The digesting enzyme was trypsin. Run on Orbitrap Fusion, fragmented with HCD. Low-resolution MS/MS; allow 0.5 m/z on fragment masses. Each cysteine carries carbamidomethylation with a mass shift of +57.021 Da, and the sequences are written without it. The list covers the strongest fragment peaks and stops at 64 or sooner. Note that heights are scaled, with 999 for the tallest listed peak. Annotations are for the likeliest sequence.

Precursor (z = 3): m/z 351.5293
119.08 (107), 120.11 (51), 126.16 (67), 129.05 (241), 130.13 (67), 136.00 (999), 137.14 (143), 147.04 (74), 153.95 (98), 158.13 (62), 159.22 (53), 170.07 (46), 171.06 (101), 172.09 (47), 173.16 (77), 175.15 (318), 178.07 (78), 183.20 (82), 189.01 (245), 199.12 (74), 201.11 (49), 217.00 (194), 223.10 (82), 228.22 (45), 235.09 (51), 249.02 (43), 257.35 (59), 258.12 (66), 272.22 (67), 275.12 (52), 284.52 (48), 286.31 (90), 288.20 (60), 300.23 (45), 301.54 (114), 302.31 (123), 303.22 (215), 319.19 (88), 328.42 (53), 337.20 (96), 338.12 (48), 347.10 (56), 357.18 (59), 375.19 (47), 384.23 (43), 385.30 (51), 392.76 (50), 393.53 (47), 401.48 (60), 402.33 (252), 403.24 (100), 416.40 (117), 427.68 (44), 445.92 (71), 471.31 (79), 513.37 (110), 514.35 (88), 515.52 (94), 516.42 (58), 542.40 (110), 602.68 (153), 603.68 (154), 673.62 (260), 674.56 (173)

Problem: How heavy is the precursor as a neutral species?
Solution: 1051.566 Da = 3 × (m/z − 1.00728).

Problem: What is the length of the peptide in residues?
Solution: Length: 9 residues.

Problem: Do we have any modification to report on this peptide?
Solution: No, nothing to report.

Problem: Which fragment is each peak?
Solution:
136.00: immonium Y
175.15: y1+
223.10: a2+
286.31: y2-NH3+
303.22: y2+
337.20: y6++
402.33: y3+
515.52: y4+
673.62: y6+

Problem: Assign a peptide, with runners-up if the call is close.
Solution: YSEASLVKR
Reliability: confident, 99%

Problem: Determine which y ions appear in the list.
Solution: y1, y2, y3, y4 and y6.

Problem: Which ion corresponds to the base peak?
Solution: m/z 136.00 is due to immonium Y, that is, the immonium ion of tyrosine.